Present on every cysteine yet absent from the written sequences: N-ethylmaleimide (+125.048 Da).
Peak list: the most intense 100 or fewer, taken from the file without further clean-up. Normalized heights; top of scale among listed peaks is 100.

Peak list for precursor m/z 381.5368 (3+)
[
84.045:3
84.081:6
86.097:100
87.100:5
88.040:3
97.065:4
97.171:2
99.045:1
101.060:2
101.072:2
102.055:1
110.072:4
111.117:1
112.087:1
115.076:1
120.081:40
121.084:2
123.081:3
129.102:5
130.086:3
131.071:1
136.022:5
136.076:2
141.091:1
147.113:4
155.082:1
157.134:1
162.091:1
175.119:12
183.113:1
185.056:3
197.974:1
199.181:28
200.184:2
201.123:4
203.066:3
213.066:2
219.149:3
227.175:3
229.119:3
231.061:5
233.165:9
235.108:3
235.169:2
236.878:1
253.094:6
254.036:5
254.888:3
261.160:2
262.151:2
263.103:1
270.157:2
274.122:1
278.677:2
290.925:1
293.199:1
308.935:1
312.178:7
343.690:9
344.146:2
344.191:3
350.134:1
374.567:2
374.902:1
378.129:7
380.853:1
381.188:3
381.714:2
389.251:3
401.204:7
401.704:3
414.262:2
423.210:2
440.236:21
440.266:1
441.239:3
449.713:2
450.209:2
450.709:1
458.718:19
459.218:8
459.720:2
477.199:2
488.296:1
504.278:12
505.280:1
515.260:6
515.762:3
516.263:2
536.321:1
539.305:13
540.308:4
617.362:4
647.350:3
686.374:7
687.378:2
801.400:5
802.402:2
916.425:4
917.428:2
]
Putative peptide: LIDDFVQHR
Conf.: near certain
Elemental formula: C51H79N15O15
Calculated monoisotopic mass: 1141.5880 Da
Share of listed intensity explained: 73%
Bonds covered: 8 of 8
Protein match: Serine/threonine-protein kinase ATM (tefu, Q5EAK6)
Organism: Drosophila melanogaster
Residues the ladder does not order: none
Matched peaks: 84.05 -> immonium Q-NH3 | 86.10 -> immonium L/I | 87.10 -> immonium L/I iso1 | 88.04 -> immonium D | 101.07 -> immonium Q | 110.07 -> immonium H | 112.09 -> immonium R-NH3 | 120.08 -> immonium F | 121.08 -> immonium F iso1 | 175.12 -> y1 | 199.18 -> a2 | 200.18 -> a2 iso1 | 201.12 -> int(ID-CO) | 203.07 -> int(DD-CO) | 227.18 -> b2 | 229.12 -> int(ID) | 231.06 -> int(DD) | 235.11 -> int(DF-CO) | 263.10 -> int(DF) | 270.16 -> y4^2 | 312.18 -> y2 | 343.69 -> y5^2 | 344.15 -> int(IDD) | 344.19 -> y5^2 iso1 | 378.13 -> int(DDF) | 401.20 -> y6^2 | 401.70 -> y6^2 iso1 | 423.21 -> y3-NH3 | 440.24 -> y3 | 441.24 -> y3 iso1 | 449.71 -> y7-H2O^2 | 458.72 -> y7^2 | 459.22 -> y7^2 iso1 | 459.72 -> y7^2 iso2 | 477.20 -> int(DDFV) | 515.26 -> y8^2 | 515.76 -> y8^2 iso1 | 516.26 -> y8^2 iso2 | 539.31 -> y4 | 540.31 -> y4 iso1 | 686.37 -> y5 | 687.38 -> y5 iso1 | 801.40 -> y6 | 802.40 -> y6 iso1 | 916.43 -> y7 | 917.43 -> y7 iso1

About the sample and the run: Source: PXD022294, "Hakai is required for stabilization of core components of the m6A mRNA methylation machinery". Biological source: Drosophila melanogaster. Sample details: strain: S2R+; material: cells; genotype: control knockdown (lacZ dsRNA). For digestion, trypsin was used. The fragmentation method was HCD, and the measurements were made on Q Exactive Plus.